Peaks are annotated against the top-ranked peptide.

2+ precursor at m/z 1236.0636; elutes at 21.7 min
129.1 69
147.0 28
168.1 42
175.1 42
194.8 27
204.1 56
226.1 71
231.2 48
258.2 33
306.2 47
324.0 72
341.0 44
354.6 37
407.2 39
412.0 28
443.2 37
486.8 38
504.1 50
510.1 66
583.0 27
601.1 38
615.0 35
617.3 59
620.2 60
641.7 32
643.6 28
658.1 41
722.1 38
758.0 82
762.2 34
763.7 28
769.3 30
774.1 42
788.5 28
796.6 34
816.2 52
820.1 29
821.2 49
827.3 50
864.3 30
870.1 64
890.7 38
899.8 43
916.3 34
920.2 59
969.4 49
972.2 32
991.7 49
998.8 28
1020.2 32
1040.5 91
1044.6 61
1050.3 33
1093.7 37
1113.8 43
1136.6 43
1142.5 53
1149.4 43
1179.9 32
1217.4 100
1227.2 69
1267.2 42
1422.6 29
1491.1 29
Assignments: 147.0: y(1)+, 504.1: y(5)+, 617.3: y(6)+, 916.3: y(9)+, 899.8: y(17)++, 324.0: b(3)+, 510.1: b(5)+, 774.1: b(7)+, 129.1: y(1)-H2O+, 769.3: y(8)-H2O+, 972.2: b(9)-H2O+, 1227.2: precursor-H2O++
What it could be:
1. SVHGEYTDTDFSESEAVLQAGTK, probability 0.90
Mods: none | Theoretical neutral mass: 2470.1136 Da | Precursor error: -0.4 ppm | Intensity explained: 21% | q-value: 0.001

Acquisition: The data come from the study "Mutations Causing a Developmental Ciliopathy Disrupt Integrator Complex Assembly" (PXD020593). The study's record names Drosophila melanogaster and Homo sapiens. Recorded for this sample: strain: S2. Proteolysis was carried out with trypsin. The peptides were measured on Orbitrap Fusion. Fragment masses are of low resolution, good to about 0.5 m/z.